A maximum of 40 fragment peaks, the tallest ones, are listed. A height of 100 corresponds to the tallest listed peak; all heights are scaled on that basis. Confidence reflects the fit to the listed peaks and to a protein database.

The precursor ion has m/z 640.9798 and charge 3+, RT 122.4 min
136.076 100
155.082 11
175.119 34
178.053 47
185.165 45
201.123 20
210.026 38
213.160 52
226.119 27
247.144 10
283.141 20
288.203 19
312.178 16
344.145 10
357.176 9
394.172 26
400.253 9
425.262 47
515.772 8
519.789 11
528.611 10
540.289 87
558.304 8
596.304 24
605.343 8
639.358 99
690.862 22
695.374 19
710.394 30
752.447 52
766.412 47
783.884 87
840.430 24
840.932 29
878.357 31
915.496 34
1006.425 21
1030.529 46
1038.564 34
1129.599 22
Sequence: AGPANMSYVDYLVDIHR
Confidence in the match: high, 99%
Mods: none | Precursor error: -1.3 ppm | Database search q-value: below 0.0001 | Protein: Protein transport protein Sec24C (sec-24.1, Q19371) | Organism: Caenorhabditis elegans
Peaks accounted for:
- imm Y, 136.076
- internal GP, 155.082
- y1+, 175.119
- internal LV-CO, 185.165
- internal LV, 213.160
- b3+, 226.119
- internal PAN, 283.141
- y2+, 312.178
- b5-NH3+, 394.172
- y3+, 425.262
- y8++, 515.772
- y4+, 540.289
- y5+, 639.358
- y6+, 752.447
- y7+, 915.496
- b10+, 1006.425
- y8+, 1030.529
- y9+, 1129.599

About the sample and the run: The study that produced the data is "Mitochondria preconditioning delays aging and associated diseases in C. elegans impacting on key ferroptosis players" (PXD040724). This one is from Caenorhabditis elegans. Recorded for this sample: material: whole worms; extract: tryptic digest of worm lysate. Protein cleavage by trypsin. Instrument used: Q Exactive.